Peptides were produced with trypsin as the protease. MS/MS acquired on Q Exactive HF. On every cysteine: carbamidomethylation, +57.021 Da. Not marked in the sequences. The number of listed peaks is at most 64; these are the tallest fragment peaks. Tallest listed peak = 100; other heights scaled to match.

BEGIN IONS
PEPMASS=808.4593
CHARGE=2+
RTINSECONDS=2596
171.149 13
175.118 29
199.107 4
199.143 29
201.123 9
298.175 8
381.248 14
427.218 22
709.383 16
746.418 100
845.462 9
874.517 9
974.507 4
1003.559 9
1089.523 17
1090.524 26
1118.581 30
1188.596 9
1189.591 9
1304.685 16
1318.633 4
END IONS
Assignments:
y1 +R 175.118
y6 746.418
y7 +K 874.517
y8 +E 1003.559
y9 +D 1118.581
y11 +SV 1304.685
y12 2+ +L 709.383
b2 +VV 199.143
b4-H2O 381.248
a2 171.149
LS internal 201.123
Rank 1: VVLSVDEKPPYTIR (0.99)
Mods: none
Elemental formula: C74H122N18O22
Monoisotopic mass: 1614.8981 Da
Share of listed intensity explained: 71%
Cleavages seen: 7 of 13
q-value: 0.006
Observed mass: 1614.904 Da
Order not fixed by the main ion series: S4-V5, P9-I13